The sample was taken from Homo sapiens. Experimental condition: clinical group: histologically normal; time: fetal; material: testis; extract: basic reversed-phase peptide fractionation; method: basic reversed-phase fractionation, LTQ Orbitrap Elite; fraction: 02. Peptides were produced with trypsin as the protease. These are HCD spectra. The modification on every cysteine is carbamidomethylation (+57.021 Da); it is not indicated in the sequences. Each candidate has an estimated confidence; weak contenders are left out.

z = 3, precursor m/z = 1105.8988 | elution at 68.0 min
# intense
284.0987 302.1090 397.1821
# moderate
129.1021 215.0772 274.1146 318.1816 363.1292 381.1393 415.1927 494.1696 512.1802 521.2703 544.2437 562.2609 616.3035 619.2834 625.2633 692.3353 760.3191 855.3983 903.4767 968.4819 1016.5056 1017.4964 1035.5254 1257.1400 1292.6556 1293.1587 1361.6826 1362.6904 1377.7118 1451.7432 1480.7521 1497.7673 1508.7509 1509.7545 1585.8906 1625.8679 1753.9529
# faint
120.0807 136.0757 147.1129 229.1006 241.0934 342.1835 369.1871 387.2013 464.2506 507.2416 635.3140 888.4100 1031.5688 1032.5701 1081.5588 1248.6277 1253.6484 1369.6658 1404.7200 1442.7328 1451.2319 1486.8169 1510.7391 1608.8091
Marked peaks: 120.0807 immonium F, 129.1021 y1-H2O, 136.0757 immonium Y, 147.1129 y1, 215.0772 b2, 229.1006 internal-PM, 274.1146 a3, 284.0987 b3-H2O, 302.1090 b3, 318.1816 internal-IFG, 342.1835 internal-PML, 387.2013 a4, 397.1821 b4-H2O, 415.1927 b4, 464.2506 y4, 521.2703 y5, 544.2437 internal-PMLSD, 562.2609 b5, 619.2834 b6, 635.3140 y6, 692.3353 y7, 855.3983 y8, 968.4819 y9, 1081.5588 y10, 1248.6277 y23-NH3^2, 1253.6484 y12, 1257.1400 y23^2, 1292.6556 y24^2, 1293.1587 y24^2 isotope, 1377.7118 y26^2, 1442.7328 y27-NH3^2, 1451.2319 y27^2, 1480.7521 y14-NH3, 1497.7673 y14, 1625.8679 y15, 1753.9529 y16
Suggested sequence: (carb)-GNSIFGLAPMLSDTDKKPFTAILYGNGPGYK
Certainty: high, 99%
Also possible: none
Mods: carbamylation on the N-terminus
Explained intensity: 66%
Backbone bonds with an ion: 19 of 30
Organism: Homo sapiens